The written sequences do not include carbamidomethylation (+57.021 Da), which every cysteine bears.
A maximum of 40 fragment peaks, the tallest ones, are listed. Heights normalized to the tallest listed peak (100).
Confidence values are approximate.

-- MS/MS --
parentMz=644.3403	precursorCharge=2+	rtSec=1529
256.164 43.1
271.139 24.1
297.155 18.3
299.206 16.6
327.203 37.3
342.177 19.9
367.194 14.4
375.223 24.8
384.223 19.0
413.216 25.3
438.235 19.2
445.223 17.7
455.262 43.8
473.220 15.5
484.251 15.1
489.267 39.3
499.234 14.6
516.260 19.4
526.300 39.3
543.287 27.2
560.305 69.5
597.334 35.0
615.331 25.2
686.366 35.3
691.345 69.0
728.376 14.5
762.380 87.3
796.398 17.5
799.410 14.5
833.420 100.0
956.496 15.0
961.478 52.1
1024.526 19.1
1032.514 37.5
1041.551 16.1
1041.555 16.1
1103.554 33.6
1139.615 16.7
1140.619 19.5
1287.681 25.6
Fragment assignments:
| m/z | ion |
|---|---|
| 375.223 | y3 +KVE |
| 489.267 | y4 +N |
| 560.305 | y5 +A |
| 691.345 | y6 +M |
| 762.380 | y7 +A |
| 833.420 | y8 +A |
| 961.478 | y9 +Q |
| 1032.514 | y10 +A |
| 1103.554 | y11 +A |
| 256.164 | b3 +LAA |
| 327.203 | b4 +A |
| 455.262 | b5 +Q |
| 526.300 | b6 +A |
| 597.334 | b7 +A |
| 728.376 | b8 +M |
| 799.410 | b9 +A |
| 1041.551 | b11 +NK |
| 1140.619 | b12 +V |
| 438.235 | b5-NH3 |
| 1024.526 | b11-NH3 |
| 299.206 | a4 |
| 1287.681 | prec |
| 271.139 | internal-AAQ |
| 342.177 | internal-AAAQ |
| 445.223 | internal-MANK |
ID: LAAAQAAMANKVE
Posterior probability: 99%
Close rivals: none
Mods: none
Calculated mass: 1286.6653 Da
Error: +0.6 ppm
Intensity explained: 76%
Bond coverage: 11 of 12
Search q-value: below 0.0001
Protein match: Pyruvate, phosphate dikinase (CCNA_01538, A0A0H3C7L8)
Residues the ladder does not order: L1-A2

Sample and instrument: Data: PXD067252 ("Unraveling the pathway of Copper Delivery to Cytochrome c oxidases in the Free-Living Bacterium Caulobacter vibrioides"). The specimen is from Caulobacter vibrioides NA1000. Conditions of this sample: strain: NA1000; material: whole cells. The proteins underwent trypsin digestion. The measurements were made on timsTOF Pro.